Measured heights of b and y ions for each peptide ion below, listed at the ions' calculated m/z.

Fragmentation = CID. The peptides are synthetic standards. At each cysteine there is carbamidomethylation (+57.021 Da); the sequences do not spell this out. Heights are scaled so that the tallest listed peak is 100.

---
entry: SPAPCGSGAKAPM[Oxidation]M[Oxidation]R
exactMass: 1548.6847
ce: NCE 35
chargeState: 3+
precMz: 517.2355
mz: [185.092, 256.129, 283.625, 319.143, 492.732, 566.242, 599.262, 637.280, 647.789, 683.307, 731.834, 913.420]
intensity: [6, 14, 2, 4, 3, 6, 5, 3, 100, 35, 1, 2]
label: ["b2", "b3", "y4++", "y5++", "b11++", "y4", "y11++", "y5", "y12++", "y13++", "y14++", "b10"]

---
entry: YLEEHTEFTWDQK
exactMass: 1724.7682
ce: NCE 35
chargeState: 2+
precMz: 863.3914
mz: [275.171, 277.155, 390.198, 406.197, 451.698, 535.240, 575.756, 576.278, 596.275, 660.796, 668.796, 672.299, 677.325, 725.318, 726.309, 773.346, 781.860, 790.339, 824.394, 902.389, 953.436, 1049.457, 1054.484, 1150.505, 1191.543, 1320.585, 1336.584, 1449.628, 1451.611, 1579.670]
intensity: [13, 5, 7, 6, 1, 5, 7, 18, 7, 8, 3, 20, 24, 24, 4, 23, 9, 4, 37, 21, 26, 24, 50, 21, 45, 20, 16, 14, 100, 10]
label: ["y2", "b2", "y3", "b3", "b7++", "b4", "b9++", "y4", "y9++", "y10++", "b10++", "b5", "y5", "y11++", "b11++", "b6", "y12++", "b12++", "y6", "b7", "y7", "b8", "y8", "b9", "y9", "y10", "b10", "y11", "b11", "b12"]

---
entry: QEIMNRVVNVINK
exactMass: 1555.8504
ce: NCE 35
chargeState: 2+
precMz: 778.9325
mz: [261.156, 371.193, 374.240, 473.308, 485.761, 528.320, 542.782, 587.351, 592.316, 648.858, 650.382, 686.420, 705.880, 714.903, 772.377, 871.445, 941.589, 970.514, 1055.632, 1084.557, 1183.625, 1186.672, 1296.709, 1299.757, 1410.752, 1428.799]
intensity: [39, 7, 36, 14, 7, 7, 21, 39, 32, 4, 25, 18, 14, 18, 7, 18, 14, 57, 7, 29, 71, 7, 100, 7, 21, 4]
label: ["y2", "b3", "y3", "y4", "b8++", "y9++", "b9++", "y5", "b10++", "b11++", "y11++", "y6", "b12++", "y12++", "b6", "b7", "y8", "b8", "y9", "b9", "b10", "y10", "b11", "y11", "b12", "y12"]

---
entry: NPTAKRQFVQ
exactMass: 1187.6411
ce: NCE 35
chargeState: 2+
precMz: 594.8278
mz: [212.103, 246.145, 256.645, 313.151, 384.188, 393.213, 398.725, 403.238, 438.756, 472.259, 489.280, 512.283, 521.272, 537.806, 668.384, 677.373, 796.442, 805.468, 876.505, 943.511, 977.553, 1042.579]
intensity: [10, 11, 2, 7, 7, 4, 3, 3, 7, 22, 66, 37, 90, 100, 8, 33, 9, 32, 39, 18, 14, 26]
label: ["b2", "y2", "b5++", "b3", "b4", "y3", "b7++", "y6++", "y7++", "b8++", "y8++", "b5", "y4", "y9++", "b6", "y5", "b7", "y6", "y7", "b8", "y8", "b9"]

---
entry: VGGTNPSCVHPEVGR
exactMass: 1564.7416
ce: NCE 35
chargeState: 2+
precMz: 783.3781
mz: [232.140, 331.209, 429.209, 460.251, 553.756, 557.304, 569.277, 613.294, 626.299, 667.812, 676.822, 694.363, 696.322, 705.333, 733.844, 773.325, 793.432, 872.393, 953.462, 1009.452, 1040.494, 1106.505, 1137.547, 1235.547, 1251.590, 1334.616, 1391.637]
intensity: [2, 8, 4, 2, 2, 100, 16, 2, 9, 2, 8, 49, 3, 15, 12, 7, 10, 6, 10, 70, 6, 1, 59, 6, 4, 12, 2]
label: ["y2", "y3", "b5", "y4", "b11++", "y5", "y10++", "b7", "y11++", "b13++", "y12++", "y6", "b14++", "y13++", "y14++", "b8", "y7", "b9", "y8", "b10", "y9", "b11", "y10", "b12", "y11", "b13", "b14"]

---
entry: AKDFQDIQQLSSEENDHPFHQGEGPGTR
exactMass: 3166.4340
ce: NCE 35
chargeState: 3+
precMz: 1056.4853
mz: [315.166, 337.167, 353.164, 401.196, 430.241, 462.235, 469.726, 473.735, 487.262, 537.764, 543.260, 590.293, 591.786, 594.306, 616.305, 637.822, 660.316, 673.326, 705.320, 717.829, 745.860, 774.851, 801.385, 810.381, 818.404, 839.372, 867.402, 903.893, 924.916, 938.444, 946.463, 947.409, 990.925, 993.445, 1041.972, 1047.467, 1074.521, 1085.512, 1111.496, 1115.506, 1175.526, 1182.565, 1184.035, 1187.605, 1232.068, 1248.065, 1274.638, 1276.575, 1289.581, 1319.624, 1341.097, 1353.611, 1361.670, 1369.608, 1418.134, 1427.145, 1434.651, 1446.645, 1484.658, 1490.712, 1497.168, 1548.694, 1619.755, 1677.736, 1733.798, 1806.779, 1848.825, 1893.811, 1985.884]
intensity: [4, 1, 3, 1, 4, 6, 7, 1, 48, 2, 2, 11, 21, 2, 8, 2, 62, 30, 27, 6, 5, 28, 33, 5, 28, 17, 7, 10, 5, 45, 17, 46, 64, 35, 10, 44, 10, 23, 30, 10, 47, 92, 88, 25, 100, 4, 6, 7, 83, 39, 38, 34, 6, 8, 1, 63, 3, 3, 72, 5, 2, 2, 11, 3, 2, 2, 27, 2, 4]
label: ["b3", "y7++", "b6++", "y8++", "y4", "b4", "y9++", "b8++", "y5", "b9++", "y10++", "b5", "y11++", "b10++", "y6", "b11++", "y12++", "y7", "b6", "y13++", "b13++", "y14++", "y8", "b14++", "b7", "y15++", "b15++", "y16++", "b16++", "y9", "b8", "y17++", "y18++", "b17++", "b18++", "y19++", "b9", "y10", "y20++", "b19++", "y21++", "y11", "b20++", "b10", "y22++", "b21++", "b11", "b22++", "y23++", "y12", "b23++", "y24++", "b12", "b24++", "b25++", "y25++", "y13", "b26++", "y26++", "b13", "b27++", "y14", "b14", "y15", "b15", "y16", "b16", "y17", "b17"]

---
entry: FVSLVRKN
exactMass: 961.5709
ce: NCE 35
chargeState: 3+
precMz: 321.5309
mz: [247.144, 258.666, 358.724, 408.259, 415.766, 417.257, 516.325]
intensity: [10, 2, 100, 48, 5, 4, 3]
label: ["b2", "y4++", "y6++", "y7++", "b7++", "y3", "y4"]

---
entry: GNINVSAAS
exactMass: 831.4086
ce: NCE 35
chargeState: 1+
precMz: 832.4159
mz: [434.225, 498.267, 548.267, 585.299, 656.336, 661.352, 727.373]
intensity: [2, 28, 4, 10, 48, 2, 100]
label: ["y5", "b5", "y6", "b6", "b7", "y7", "b8"]

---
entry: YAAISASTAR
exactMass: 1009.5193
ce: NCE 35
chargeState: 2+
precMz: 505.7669
mz: [175.119, 235.108, 246.156, 306.145, 347.204, 388.717, 419.229, 434.236, 577.298, 592.305, 664.330, 705.389, 776.426, 847.463]
intensity: [2, 25, 2, 30, 6, 4, 30, 19, 7, 100, 2, 30, 52, 3]
label: ["y1", "b2", "y2", "b3", "y3", "y8++", "b4", "y4", "b6", "y6", "b7", "y7", "y8", "y9"]